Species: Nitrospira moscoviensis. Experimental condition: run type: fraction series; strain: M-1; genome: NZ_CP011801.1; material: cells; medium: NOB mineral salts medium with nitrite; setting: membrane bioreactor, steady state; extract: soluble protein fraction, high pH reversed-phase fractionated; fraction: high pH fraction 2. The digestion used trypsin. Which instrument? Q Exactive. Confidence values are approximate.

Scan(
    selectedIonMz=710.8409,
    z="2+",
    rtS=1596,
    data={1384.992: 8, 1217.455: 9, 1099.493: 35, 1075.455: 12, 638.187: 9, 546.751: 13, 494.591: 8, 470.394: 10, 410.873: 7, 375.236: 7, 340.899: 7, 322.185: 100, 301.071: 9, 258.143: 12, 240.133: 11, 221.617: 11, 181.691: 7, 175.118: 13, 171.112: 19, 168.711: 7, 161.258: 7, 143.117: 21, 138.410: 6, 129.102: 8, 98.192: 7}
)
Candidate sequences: {"AVSAPGESERDFR": 0.90}
Theoretical neutral mass: 1419.6743 Da; Backbone bonds with an ion: 5 of 12; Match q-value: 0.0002; Protein match: ATP-binding protein (NITMOv2_0506, A0A0K2G8N2); Residues: 647-659; Taxon: Nitrospira moscoviensis; Precursor neutral mass: 1419.667 Da
Ions assigned: 175.12 y1, 322.19 y2, 546.75 y9^2, 171.11 b2, 258.14 b3, 1099.49 b11, 240.13 b3-H2O, 143.12 a2